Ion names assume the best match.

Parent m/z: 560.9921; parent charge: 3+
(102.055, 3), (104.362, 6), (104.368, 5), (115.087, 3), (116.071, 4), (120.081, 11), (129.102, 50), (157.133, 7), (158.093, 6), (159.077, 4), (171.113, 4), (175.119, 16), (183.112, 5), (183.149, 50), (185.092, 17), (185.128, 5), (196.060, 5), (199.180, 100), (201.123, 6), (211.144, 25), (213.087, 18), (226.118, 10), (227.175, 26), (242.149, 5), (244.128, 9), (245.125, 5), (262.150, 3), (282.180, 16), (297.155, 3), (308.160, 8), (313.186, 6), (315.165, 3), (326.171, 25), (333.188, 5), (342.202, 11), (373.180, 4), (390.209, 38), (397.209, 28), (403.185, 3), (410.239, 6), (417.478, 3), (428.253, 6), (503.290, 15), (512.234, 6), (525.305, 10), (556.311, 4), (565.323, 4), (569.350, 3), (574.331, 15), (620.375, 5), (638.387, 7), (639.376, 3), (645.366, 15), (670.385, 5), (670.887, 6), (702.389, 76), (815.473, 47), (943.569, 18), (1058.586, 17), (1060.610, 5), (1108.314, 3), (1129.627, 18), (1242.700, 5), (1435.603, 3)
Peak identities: 157.133 (int(LA-CO)); 158.093 (y1-NH3+); 159.077 (int(AS)); 171.113 (int(LG)); 175.119 (y1+); 183.149 (int(PL-CO)); 185.092 (int(DP-CO)); 185.128 (int(LA)); 199.180 (a2+); 211.144 (int(PL)); 213.087 (int(DP)); 227.175 (b2+); 242.149 (int(LGA)); 244.128 (int(DK)); 245.125 (y2-NH3+); 262.150 (y2+); 282.180 (int(PLA)); 313.186 (int(LGAA)); 315.165 (int(ADK)); 326.171 (int(LDP)); 333.188 (y3+); 342.202 (b3+); 373.180 (y4-NH3+); 390.209 (y4+); 397.209 (int(DPLA)); 428.253 (int(LADK)); 503.290 (y5+); 525.305 (int(PLADK)); 556.311 (y6-H2O+); 565.323 (y12++); 574.331 (y6+); 638.387 (int(PLADKL)); 645.366 (y7+); 670.385 (y14++); 670.887 (y14++ 13C); 702.389 (y8+); 815.473 (y9+); 943.569 (y10+); 1058.586 (y11+); 1129.627 (y12+); 1242.700 (y13+)
Hits: {"ILDPLADKLGAALGASR": "99%"}
Modified residues: none | Molecular formula: C74H129N21O23 | Monoisotopic mass: 1679.9570 Da | Mass error: -1.5 ppm | Backbone bonds with an ion: 15 of 16 | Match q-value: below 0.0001 | Observed mass: 1679.954 Da

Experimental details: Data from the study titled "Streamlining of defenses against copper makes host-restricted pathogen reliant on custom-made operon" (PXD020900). Taxon: Bordetella bronchiseptica. Sample details: material: cells; medium: Stainer-Scholte medium. Proteins were cut into peptides with trypsin. The instrument in this experiment was Q Exactive.